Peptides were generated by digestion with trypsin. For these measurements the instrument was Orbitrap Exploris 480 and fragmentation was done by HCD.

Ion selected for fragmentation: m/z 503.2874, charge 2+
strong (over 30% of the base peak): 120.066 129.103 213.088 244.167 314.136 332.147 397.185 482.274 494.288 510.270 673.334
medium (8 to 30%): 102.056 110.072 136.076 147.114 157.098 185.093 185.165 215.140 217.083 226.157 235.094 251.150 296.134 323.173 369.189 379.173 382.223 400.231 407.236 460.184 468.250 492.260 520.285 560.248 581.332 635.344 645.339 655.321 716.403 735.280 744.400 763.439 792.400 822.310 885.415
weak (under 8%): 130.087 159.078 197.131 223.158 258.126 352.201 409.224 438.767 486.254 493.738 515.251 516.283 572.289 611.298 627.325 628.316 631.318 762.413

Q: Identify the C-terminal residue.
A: Lysine (K)

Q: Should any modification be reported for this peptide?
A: No, none.

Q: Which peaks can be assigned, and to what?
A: y1 +K 147.114; y2 +P 244.167; y3 +Y 407.236; y5 +DI 635.344; y6 +K 763.439; y6(2+) 382.223; y7(2+) +I 438.767; b4 486.254; b6 +IY 762.413; y1-H2O 129.103; y1-NH3 130.087; y2-H2O 226.157; b4-H2O 468.250; b5-H2O 581.332; b6-H2O 744.400; a1 102.056; a2 215.140; prec-H2O(2+) 494.288; Y immonium 136.076

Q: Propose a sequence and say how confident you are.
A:
1. EIKDIYPK, 99%
Apparently also in the isolation window: TGTHIYPDT (2+), giving y1 120.066; b2 159.078; y2 235.094; y3 332.147; b4 397.185; b5 510.270; b6 673.334; b8 885.415